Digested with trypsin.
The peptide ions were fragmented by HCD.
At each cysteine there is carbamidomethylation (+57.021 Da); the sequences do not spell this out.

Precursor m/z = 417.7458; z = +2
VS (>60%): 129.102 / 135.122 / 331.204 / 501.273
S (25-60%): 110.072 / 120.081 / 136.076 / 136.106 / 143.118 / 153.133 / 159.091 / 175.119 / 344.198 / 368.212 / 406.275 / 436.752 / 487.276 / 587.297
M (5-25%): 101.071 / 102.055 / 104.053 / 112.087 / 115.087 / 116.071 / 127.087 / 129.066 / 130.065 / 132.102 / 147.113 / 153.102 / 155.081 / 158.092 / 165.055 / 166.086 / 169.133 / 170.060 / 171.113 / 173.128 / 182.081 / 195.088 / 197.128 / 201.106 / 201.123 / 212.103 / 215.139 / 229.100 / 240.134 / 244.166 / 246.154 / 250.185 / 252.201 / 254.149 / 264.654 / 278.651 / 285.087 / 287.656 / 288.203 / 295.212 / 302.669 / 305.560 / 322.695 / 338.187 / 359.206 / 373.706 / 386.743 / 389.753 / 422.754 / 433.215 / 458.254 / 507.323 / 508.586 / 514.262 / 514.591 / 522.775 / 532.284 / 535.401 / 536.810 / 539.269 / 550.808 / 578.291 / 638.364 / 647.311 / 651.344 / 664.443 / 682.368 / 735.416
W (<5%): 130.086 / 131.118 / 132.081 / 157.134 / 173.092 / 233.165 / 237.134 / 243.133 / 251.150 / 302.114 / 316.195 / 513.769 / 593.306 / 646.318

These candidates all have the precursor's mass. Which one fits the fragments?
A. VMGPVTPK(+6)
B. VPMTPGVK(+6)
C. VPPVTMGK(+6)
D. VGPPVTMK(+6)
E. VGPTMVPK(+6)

Option B, VPMTPGVK(+6). Match counts for b and y ions: 5 for A, 8 for B, 6 for C, 5 for D and 6 for E.

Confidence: near certain
Labelled peaks: y1 at 153.133 | y2 at 252.201 | y4 at 406.275 | y5 at 507.323 | y6 at 638.364 | y7 at 735.416 | y7++ at 368.212 | b2 at 197.128 | y1-H2O at 135.122 | y1-NH3 at 136.106 | y7-H2O++ at 359.206 | a2 at 169.133 | immonium M at 104.053